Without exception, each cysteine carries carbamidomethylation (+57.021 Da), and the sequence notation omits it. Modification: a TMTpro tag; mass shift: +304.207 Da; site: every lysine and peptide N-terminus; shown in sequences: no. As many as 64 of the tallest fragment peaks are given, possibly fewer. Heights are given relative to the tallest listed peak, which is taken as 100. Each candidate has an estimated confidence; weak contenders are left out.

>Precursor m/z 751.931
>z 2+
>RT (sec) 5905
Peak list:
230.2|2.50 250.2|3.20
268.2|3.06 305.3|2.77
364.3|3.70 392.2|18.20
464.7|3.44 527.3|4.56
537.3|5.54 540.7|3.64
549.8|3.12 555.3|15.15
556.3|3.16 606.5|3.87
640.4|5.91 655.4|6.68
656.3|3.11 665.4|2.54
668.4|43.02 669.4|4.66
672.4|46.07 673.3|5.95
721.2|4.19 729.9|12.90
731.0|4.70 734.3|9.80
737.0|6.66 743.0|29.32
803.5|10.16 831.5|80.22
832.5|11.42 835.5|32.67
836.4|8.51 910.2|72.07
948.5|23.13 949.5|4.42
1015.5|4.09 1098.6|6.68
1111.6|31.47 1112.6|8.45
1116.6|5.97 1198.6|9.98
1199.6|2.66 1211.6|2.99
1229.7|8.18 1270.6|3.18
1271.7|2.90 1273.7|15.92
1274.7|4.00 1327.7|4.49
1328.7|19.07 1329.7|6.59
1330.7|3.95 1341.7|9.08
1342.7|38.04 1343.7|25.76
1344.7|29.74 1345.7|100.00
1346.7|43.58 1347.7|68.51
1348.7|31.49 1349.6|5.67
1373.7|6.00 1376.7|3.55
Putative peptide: SYLYPSTLVR
Confidence: confident
Modified residues: only the fixed ones; Chemical formula: C64[13C]7H112N14[15N]2O19; Calculated mass: 1501.8465 Da; Share of listed intensity explained: 45%; Protein: Kinesin-like protein KIF11 (KIF11, P52732); Protein positions: 931-940; Observed mass: 1501.847 Da
Peak assignments:
| m/z | ion |
|---|---|
| 364.3 | a1 |
| 392.2 | b1 |
| 527.3 | a2 |
| 537.3 | b2-H2O |
| 555.3 | b2 |
| 640.4 | a3 |
| 655.4 | y6-NH3 |
| 656.3 | y6-NH3 isotope |
| 668.4 | b3 |
| 669.4 | b3 isotope |
| 672.4 | y6 |
| 673.3 | y6 isotope |
| 743.0 | parent-H2O 2+ |
| 803.5 | a4 |
| 831.5 | b4 |
| 832.5 | b4 isotope |
| 835.5 | y7 |
| 836.4 | y7 isotope |
| 948.5 | y8 |
| 949.5 | y8 isotope |
| 1015.5 | b6 |
| 1098.6 | b7-H2O |
| 1111.6 | y9 |
| 1112.6 | y9 isotope |
| 1116.6 | b7 |
| 1211.6 | b8-H2O |
| 1229.7 | b8 |
| 1328.7 | b9 |
| 1329.7 | b9 isotope |

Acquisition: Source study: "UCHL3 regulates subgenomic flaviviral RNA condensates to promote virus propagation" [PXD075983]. The biological material was derived from Homo sapiens. Peptides were generated by digestion with trypsin. Tandem mass spectra were obtained on Q Exactive HF by means of CID fragmentation. Fragments were measured at unit resolution, so match them within 0.5 m/z.